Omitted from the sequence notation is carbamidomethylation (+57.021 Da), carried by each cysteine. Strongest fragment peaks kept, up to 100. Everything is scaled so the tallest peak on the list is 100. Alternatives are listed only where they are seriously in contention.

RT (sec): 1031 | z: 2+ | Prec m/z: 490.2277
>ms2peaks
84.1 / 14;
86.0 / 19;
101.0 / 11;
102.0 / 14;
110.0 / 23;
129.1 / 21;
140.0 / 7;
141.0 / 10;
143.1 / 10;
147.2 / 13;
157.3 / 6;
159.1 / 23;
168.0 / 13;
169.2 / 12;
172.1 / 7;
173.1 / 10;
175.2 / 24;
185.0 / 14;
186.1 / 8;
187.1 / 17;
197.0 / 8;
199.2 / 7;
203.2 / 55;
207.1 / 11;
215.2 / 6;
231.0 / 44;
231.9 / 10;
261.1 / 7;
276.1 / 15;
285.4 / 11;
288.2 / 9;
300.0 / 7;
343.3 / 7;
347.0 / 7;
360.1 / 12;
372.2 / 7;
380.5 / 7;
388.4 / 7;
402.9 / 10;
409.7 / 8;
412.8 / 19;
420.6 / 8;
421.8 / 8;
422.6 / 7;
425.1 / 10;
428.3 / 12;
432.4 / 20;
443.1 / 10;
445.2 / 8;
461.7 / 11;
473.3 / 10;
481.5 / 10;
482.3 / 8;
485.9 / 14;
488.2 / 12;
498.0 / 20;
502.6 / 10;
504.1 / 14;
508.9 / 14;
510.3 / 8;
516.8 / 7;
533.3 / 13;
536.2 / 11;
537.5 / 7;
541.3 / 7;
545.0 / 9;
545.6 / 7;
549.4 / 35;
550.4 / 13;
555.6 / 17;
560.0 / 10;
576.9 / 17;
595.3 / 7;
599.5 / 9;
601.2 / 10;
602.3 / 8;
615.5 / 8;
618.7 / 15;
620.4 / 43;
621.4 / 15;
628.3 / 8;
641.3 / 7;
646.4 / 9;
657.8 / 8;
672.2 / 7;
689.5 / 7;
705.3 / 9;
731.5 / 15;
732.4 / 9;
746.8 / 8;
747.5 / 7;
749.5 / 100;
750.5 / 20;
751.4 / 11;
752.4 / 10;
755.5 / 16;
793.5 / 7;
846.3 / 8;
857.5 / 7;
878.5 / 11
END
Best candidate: TEEASWTR (0.99)
Modifications: none; Chemical formula: C41H62N12O16; Calculated monoisotopic mass: 978.4407 Da; Mass error: +0.2 ppm; Cleavages seen: 6 of 7; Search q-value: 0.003; From protein: Uncharacterized protein (TGME49_295420, A0A125YIK6); Organism: Toxoplasma gondii; Neutral mass: 978.441 Da; Residues whose order the peaks leave open: S5-W6
Assigned peaks: 157.3 [y1-H2O] | 159.1 [imm(W)] | 175.2 [y1] | 203.2 [a2] | 231.0 [b2] | 276.1 [y2] | 360.1 [b3] | 445.2 [y3-NH3] | 481.5 [precursor-H2O++] | 549.4 [y4] | 550.4 [y4 13C] | 620.4 [y5] | 621.4 [y5 13C] | 749.5 [y6] | 750.5 [y6 13C] | 878.5 [y7]

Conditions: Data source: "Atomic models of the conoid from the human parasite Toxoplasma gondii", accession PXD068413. The material is from Toxoplasma gondii. Enzymatic digestion was performed using trypsin. The instrument in this experiment was Orbitrap Eclipse. The fragment scans are low resolution (about ±0.5 m/z).